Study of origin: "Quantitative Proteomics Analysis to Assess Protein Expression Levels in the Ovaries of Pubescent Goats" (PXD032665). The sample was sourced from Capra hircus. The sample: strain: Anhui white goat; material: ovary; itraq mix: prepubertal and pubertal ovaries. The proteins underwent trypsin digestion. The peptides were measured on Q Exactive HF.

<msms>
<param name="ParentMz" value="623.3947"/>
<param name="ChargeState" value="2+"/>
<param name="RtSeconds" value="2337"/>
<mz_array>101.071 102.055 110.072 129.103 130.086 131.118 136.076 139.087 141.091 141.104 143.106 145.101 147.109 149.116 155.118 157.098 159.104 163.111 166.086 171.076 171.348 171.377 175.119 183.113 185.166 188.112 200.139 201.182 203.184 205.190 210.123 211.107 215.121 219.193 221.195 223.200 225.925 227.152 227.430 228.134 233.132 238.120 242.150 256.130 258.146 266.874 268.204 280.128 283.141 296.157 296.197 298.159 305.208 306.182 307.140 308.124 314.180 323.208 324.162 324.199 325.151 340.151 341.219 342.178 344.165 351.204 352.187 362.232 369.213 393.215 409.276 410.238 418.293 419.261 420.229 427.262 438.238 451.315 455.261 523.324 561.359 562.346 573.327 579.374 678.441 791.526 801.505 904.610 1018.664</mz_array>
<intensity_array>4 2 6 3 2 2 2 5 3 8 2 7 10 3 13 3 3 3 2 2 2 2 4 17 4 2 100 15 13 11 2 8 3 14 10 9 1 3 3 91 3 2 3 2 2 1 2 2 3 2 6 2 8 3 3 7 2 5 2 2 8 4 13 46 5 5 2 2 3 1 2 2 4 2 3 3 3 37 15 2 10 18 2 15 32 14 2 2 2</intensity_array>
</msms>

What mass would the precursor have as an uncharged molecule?
Subtract 1.00728 from the m/z and multiply the result by 2: 1244.775 Da.

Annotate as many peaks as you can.
y1 = 451.32; y2 = 579.37; y3 = 678.44; y4 = 791.53; y5 = 904.61; y6 = 1018.66; b2 = 228.13; b3 = 342.18; b4 = 455.26; y2-NH3 = 562.35; b2-H2O = 210.12; b2-NH3 = 211.11; b3-H2O = 324.16; b3-NH3 = 325.15; b4-NH3 = 438.24; a2 = 200.14; a3 = 314.18; a4 = 427.26; int(INL) = 341.22; imm Q = 101.07

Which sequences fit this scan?
NINLIVQK[+304.2054]
Match confidence: 0.99
Not ruled out: -

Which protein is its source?
AP complex subunit beta (A0A8C2RGM4), residues 282 to 289; the same sequence is also encoded elsewhere (other genes: 9).

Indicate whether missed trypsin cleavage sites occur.
Missed sites: 0.

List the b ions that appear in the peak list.
b2, b3 and b4.

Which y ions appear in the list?
y1, y2, y3, y4, y5 and y6.